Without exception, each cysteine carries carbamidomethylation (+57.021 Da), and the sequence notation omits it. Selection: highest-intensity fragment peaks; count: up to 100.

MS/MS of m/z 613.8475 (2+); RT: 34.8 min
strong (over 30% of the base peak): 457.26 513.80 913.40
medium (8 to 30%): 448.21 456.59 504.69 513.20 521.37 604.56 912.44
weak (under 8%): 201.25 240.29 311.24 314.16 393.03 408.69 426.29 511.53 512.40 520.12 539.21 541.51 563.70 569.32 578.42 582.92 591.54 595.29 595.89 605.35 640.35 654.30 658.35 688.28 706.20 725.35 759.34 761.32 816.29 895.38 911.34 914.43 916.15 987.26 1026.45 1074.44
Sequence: AELPGTHPLASK[+6.0201]
Confidence in the match: high
Elemental formula: C48[13C]6H89N15O17; Calculated mass: 1225.6762 Da; Observed mass: 1225.680 Da
Interpreted peaks:
| m/z | ion |
|---|---|
| 311.24 | y3 +ASK[+6.0201] |
| 521.37 | y5 +PL |
| 658.35 | y6 +H |
| 759.34 | y7 +T |
| 816.29 | y8 +G |
| 408.69 | y8 2+ |
| 913.40 | y9 +P |
| 457.26 | y9 2+ |
| 1026.45 | y10 +L |
| 513.80 | y10 2+ |
| 314.16 | b3 +AEL |
| 706.20 | b7 |
| 987.26 | b10 +PLA |
| 1074.44 | b11 +S |
| 895.38 | y9-H2O |
| 448.21 | y9-H2O 2+ |
| 504.69 | y10-H2O 2+ |
| 393.03 | b4-H2O |
| 688.28 | b7-H2O |
| 604.56 | precursor-H2O 2+ |
| 914.43 | y9 isotope |

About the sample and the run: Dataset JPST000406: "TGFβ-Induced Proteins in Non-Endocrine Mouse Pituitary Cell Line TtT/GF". Organism(s): Mus musculus. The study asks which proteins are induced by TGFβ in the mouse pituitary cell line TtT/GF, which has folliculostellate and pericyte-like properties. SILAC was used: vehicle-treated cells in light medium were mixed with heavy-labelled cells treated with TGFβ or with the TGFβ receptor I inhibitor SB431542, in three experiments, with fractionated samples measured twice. Conditions of this sample: strain: TtT/GF; material: cultured cells; silac mix: vehicle (light) and SB431542 TGFβ receptor I inhibitor (heavy); fraction: fraction 16. Proteins were proteolysed with trypsin. Which instrument? LTQ Orbitrap. Fragment masses are of low resolution, good to about 0.5 m/z.